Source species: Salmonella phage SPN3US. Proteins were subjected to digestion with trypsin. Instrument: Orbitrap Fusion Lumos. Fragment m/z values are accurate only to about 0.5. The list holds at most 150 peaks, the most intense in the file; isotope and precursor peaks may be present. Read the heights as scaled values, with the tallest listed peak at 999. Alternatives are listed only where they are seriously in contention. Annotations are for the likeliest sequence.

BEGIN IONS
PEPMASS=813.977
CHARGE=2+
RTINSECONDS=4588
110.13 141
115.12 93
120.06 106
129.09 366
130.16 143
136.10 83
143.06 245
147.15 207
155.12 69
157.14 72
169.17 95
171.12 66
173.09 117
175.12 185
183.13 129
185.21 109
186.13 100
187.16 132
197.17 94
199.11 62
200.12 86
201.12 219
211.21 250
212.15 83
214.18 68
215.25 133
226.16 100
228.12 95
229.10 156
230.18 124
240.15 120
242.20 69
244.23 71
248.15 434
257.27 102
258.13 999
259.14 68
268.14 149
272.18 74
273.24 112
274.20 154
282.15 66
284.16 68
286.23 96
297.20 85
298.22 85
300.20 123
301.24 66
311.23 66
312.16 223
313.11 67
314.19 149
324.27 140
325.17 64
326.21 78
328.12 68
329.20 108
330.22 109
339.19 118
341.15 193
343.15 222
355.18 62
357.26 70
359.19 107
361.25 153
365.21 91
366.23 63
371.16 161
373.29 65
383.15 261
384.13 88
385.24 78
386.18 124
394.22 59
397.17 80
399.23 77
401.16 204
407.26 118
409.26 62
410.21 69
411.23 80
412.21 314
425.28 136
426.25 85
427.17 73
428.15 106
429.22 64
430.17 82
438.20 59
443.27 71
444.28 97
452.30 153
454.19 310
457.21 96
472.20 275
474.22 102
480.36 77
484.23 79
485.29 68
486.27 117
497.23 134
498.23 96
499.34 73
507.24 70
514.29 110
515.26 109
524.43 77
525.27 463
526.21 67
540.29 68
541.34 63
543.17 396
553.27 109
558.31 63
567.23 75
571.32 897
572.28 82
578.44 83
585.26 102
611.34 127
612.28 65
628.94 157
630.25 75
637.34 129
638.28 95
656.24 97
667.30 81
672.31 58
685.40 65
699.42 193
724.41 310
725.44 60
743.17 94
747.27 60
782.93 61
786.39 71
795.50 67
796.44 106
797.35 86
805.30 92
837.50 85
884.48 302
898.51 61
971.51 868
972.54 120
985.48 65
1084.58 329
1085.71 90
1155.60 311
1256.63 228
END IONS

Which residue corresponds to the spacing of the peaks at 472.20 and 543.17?
Measured gap 70.97 versus residue mass 71.04: a match to alanine (A).

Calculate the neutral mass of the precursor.
Mass (neutral) 1625.939 Da, computed as (m/z − 1.00728) × 2.

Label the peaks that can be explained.
147.15	y1 +K
248.15	y2 +T
361.25	y3 +I
474.22	y4 +L
571.32	y5 +P
699.42	y6 +K
884.48	y8 +GQ
971.51	y9 +S
486.27	y9++
1084.58	y10 +I
1155.60	y11 +A
578.44	y11++
1256.63	y12 +T
628.94	y12++
685.40	y13++ +L
143.06	b2 +AA
258.13	b3 +D
371.16	b4 +L
472.20	b5 +T
543.17	b6 +A
656.24	b7 +I
129.09	y1-H2O
457.21	y4-NH3
553.27	y5-H2O
454.19	b5-H2O
525.27	b6-H2O
115.12	a2
444.28	a5
343.15	a4 or y3-H2O
572.28	y5 13C
972.54	y9 13C
1085.71	y10 13C

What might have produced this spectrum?
AADLTAISGQKPLITK, 99%

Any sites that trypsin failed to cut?
The peptide contains none.